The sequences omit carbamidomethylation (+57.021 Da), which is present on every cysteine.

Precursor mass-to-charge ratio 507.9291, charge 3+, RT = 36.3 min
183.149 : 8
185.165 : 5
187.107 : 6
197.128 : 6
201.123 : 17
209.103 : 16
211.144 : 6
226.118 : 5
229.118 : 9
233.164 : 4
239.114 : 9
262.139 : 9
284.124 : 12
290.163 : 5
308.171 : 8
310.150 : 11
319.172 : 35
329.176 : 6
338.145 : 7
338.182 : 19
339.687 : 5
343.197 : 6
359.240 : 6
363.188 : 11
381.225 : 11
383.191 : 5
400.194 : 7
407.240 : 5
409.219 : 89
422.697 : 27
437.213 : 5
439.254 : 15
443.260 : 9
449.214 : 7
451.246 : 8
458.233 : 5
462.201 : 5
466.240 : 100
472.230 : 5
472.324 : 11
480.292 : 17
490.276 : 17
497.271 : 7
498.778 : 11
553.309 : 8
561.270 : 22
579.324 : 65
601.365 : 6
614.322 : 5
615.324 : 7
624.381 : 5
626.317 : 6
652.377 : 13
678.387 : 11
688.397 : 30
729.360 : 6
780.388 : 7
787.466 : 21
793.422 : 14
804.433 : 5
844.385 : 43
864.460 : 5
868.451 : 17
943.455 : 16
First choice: AM(ox)KDVPADVLFGSR [0.99]
Modifications: oxidation on M2 | Chemical formula: C66H108N18O21S | Theoretical neutral mass: 1520.7657 Da | Cleavages seen: 8 of 13 | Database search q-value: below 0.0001 | Source protein: Dolichyl-phosphate-mannose--protein mannosyltransferase (CTHT_0011540, G0S0X1) | Position in protein: 332-345 | Species: Chaetomium thermophilum | Precursor neutral mass: 1520.765 Da | Order not shown by the fragments: A1-D4, G12-R14
Labelled peaks:
197.128 → internal VP
284.124 → internal PAD
290.163 → y5(2+)
319.172 → y3
343.197 → internal KDV
383.191 → internal DVPA
422.697 → b8(2+)
449.214 → y4-17
462.201 → b4
466.240 → y4
472.230 → b9(2+)
497.271 → b5-64
561.270 → b5
579.324 → y5
678.387 → y6
729.360 → b7
780.388 → b8-64
793.422 → y7
844.385 → b8
864.460 → y8
943.455 → b9

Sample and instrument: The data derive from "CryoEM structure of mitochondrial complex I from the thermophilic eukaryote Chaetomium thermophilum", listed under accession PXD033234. Taxon: Thermochaetoides thermophila. Mitochondrial complex I was purified from the thermophilic fungus Chaetomium thermophilum for a cryo-EM structure study. A single proteomic run checks the protein composition of the purified complex. Sample details: material: purified mitochondrial complex I. enzyme=trypsin. Spectra from Orbitrap Fusion Lumos, fragmentation method HCD.